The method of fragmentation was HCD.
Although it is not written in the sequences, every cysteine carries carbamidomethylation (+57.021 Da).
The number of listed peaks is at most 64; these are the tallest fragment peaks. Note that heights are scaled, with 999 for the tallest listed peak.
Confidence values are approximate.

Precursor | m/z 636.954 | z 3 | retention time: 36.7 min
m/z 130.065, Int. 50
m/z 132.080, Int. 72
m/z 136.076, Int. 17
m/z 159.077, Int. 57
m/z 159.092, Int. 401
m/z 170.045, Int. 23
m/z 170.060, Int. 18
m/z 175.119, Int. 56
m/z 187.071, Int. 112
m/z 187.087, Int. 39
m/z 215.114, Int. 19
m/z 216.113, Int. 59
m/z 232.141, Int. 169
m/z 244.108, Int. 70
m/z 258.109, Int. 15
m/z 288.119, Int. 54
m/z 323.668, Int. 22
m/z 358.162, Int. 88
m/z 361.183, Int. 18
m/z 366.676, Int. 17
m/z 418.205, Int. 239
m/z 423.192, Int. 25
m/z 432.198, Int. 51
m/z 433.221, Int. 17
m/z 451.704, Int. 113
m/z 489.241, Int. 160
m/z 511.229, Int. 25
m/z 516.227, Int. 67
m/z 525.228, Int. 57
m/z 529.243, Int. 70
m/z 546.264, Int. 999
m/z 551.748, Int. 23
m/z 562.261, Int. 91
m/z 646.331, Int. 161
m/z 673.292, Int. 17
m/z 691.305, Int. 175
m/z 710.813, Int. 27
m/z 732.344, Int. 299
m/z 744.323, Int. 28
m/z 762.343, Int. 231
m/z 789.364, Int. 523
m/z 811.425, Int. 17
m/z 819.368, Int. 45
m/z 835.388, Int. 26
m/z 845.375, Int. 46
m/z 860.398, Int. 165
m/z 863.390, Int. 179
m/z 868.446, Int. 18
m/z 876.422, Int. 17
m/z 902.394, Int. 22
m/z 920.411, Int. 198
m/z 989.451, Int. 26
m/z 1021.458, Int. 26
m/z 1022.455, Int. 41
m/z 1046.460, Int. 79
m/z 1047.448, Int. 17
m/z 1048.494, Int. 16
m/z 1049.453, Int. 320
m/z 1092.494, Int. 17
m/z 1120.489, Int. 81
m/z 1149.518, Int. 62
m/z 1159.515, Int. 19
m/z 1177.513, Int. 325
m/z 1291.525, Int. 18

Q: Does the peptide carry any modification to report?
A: Modifications to report: none.

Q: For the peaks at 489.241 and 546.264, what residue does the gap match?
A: Between the peaks lies a gap of 57.023, matching glycine (G), for which the residue mass is 57.021.

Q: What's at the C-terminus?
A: Arginine (R)

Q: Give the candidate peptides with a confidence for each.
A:
#1 REFEEATGEAGWGAGEGR - 99%

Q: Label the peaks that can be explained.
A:
159.077  TG internal
159.092  imm(W)
175.119  y1
187.071  GE internal
215.114  y2-NH3
216.113  GW-CO internal
232.141  y2
244.108  GW internal
258.109  GEA internal
288.119  TGE internal
358.162  y7-NH3(2+)
361.183  y3
366.676  y7(2+)
418.205  y4
423.192  b7-H2O(2+)
432.198  b7(2+)
433.221  b3
451.704  b8-H2O(2+)
489.241  y5
516.227  b9-H2O(2+)
525.228  b9(2+)
546.264  y6
551.748  b10-H2O(2+)
562.261  b4
673.292  b5-H2O
691.305  b5
710.813  b13(2+)
732.344  y7
762.343  b6
789.364  y8
845.375  b7-H2O
860.398  y9
863.390  b7
902.394  b8-H2O
920.411  b8
989.451  y10
1021.458  a9
1046.460  y11
1049.453  b9
1092.494  a10
1120.489  b10
1149.518  a11
1177.513  b11

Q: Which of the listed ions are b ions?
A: b3, b4, b5, b6, b7, b8, b9, b10, b11 and b13.

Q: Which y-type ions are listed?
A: y1, y2, y3, y4, y5, y6, y7, y8, y9, y10 and y11.

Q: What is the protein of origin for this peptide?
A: Forkhead box protein J1 (FOXJ1, Q92949), residues 252 to 269.

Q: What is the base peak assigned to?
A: The m/z 546.264 peak is y6, meaning the last 6 residues (GAGEGR), charge 1+.